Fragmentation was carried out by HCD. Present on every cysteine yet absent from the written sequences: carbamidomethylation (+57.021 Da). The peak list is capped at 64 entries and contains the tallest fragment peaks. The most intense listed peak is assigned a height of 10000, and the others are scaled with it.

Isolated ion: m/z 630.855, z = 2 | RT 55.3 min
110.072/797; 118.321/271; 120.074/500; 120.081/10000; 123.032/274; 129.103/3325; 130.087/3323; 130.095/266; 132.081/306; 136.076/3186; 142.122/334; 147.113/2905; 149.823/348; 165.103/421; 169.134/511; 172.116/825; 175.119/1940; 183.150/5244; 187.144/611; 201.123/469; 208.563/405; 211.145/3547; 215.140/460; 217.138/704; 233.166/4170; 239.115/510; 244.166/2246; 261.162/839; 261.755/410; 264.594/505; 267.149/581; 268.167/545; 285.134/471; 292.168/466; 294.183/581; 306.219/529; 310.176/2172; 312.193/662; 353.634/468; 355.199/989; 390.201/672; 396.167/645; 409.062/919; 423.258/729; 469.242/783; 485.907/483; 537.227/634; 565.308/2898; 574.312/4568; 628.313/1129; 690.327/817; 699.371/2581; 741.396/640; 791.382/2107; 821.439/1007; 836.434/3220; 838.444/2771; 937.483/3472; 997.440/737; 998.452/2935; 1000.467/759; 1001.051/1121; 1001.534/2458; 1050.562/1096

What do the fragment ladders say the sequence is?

The precursor sits at m/z 630.855 with charge 2+, so the neutral mass is 1259.695 Da.

The y series goes from the C-terminus, and its starting value is water plus a proton (19.018):
y1 147.113: +128.095 = K
y2 310.176: +163.063 = Y
y3 423.258: +113.082 = L/I
y5 699.371: +276.113 = a gap, perhaps E + F
y6 836.434: +137.063 = H
y7 937.483: +101.049 = T
y8 1050.562: +113.079 = L/I
End of the y ladder to MH+: 210.14 = a gap, perhaps L/I + P

b series from the N-terminal end, starting value H+ (1.007):
b2 211.145: +210.138 = a gap, perhaps L/I + P
b(n) 838.444: +627.299 = residues not identified by this step
Final b -> MH+ less water: 404.25 = residues not identified by this step

Together the steps give {210.138}LTH{276.113}LYK, with each open stretch written as its mass. Any L could be I.

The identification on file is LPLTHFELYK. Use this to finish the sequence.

210.138 = LP (calculated 210.137)
276.113 = FE (calculated 276.111)
Whole peptide: calculated 1259.691 Da, measured 1259.695.

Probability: 99%
Ion assignments:
110.072 → H immonium
120.081 → F immonium
129.103 → y1-H2O
130.087 → y1-NH3
136.076 → Y immonium
147.113 → y1
183.150 → a2
187.144 → int LT-CO
211.145 → b2
215.140 → int LT
239.115 → int TH
285.134 → int HF
292.168 → y2-H2O
294.183 → int PLT-H2O
306.219 → b3-H2O
310.176 → y2
312.193 → int PLT
355.199 → b6^2
390.201 → int FEL
423.258 → y3
469.242 → y7^2
565.308 → y9-H2O^2
574.312 → y9^2
699.371 → y5
836.434 → y6
838.444 → b7
937.483 → y7
1050.562 → y8